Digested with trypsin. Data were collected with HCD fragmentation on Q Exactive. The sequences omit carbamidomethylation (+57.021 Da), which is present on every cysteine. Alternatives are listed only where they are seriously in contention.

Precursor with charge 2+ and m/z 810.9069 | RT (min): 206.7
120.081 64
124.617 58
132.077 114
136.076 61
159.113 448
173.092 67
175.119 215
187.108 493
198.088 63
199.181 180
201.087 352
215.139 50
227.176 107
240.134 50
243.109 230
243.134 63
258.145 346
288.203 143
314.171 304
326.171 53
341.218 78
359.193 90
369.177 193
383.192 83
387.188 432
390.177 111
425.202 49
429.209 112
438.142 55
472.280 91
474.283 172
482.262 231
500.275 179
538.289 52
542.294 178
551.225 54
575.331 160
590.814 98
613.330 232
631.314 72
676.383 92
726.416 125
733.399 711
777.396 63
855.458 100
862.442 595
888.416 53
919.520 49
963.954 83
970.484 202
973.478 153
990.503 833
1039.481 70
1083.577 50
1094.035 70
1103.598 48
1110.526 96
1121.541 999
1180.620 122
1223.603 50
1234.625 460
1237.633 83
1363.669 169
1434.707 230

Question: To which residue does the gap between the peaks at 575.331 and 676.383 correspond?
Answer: Difference 101.052, in line with threonine (T) (residue mass 101.048).

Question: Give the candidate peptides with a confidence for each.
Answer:
* SVAELMQEGTTWLR	0.99

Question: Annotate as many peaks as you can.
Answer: y9 = 1121.54; y8 = 990.50; y6 = 733.40; y7 = 862.44; b2 = 187.11; y10 = 1234.63; a2 = 159.11; b4 = 387.19; int AE = 201.09; b3 = 258.15; int AEL = 314.17; b5-H2O = 482.26; y12 = 1434.71; y1 = 175.12; b4-H2O = 369.18; b5 = 500.28; y3 = 474.28; y11 = 1363.67; y4 = 575.33; y8-NH3 = 973.48; y2 = 288.20; y5 = 676.38; a5 = 472.28; a4 = 359.19; b6 = 631.31; int AE-CO = 173.09; int EL = 243.13; b8 = 888.42; b3-H2O = 240.13; int EL-CO = 215.14

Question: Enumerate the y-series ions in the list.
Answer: y1, y2, y3, y4, y5, y6, y7, y8, y9, y10, y11 and y12.

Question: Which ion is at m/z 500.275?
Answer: The peak at m/z 500.275 comes from b5, that is, the first 5 residues (SVAEL), charge 1+.

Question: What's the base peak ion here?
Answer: Assignment for m/z 1121.541: y9, i.e. the last 9 residues (MQEGTTWLR), charge 1+.

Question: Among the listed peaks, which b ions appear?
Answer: b2, b3, b4, b5, b6 and b8.